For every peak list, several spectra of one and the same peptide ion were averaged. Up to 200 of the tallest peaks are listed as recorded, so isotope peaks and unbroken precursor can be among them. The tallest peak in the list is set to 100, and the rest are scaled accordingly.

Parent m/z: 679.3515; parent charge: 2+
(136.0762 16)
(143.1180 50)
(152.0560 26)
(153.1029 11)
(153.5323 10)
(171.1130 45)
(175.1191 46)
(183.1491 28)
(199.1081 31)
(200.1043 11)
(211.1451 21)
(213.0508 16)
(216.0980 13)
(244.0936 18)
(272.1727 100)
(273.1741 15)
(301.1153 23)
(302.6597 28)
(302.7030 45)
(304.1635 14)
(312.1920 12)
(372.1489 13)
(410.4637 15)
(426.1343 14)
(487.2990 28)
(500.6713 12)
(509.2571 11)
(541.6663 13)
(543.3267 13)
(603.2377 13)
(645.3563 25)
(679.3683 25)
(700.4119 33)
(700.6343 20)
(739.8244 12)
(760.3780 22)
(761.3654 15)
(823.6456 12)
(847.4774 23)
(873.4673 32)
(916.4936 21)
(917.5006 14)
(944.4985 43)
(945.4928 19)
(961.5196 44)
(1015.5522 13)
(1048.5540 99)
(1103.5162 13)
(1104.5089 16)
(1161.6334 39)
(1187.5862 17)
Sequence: GIDGAALDVIEER (confidence 99%)
PTMs: none | Elemental formula: C57H96N16O22 | Order taken from the database: G1-I2, D3-G4, V9-E11
Ion assignments: 175.1191 (y1); 304.1635 (y2); 645.3563 (y5); 760.3780 (y6); 873.4673 (y7); 944.4985 (y8); 1015.5522 (y9); 1187.5862 (y11); 171.1130 (b2); 153.1029 (b2-H2O); 143.1180 (a2); 200.1043 (internal GAA); 244.0936 (internal DGA); 945.4928 (y8 iso1)

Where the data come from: This one is from Escherichia coli. Method used for fragmentation: HCD.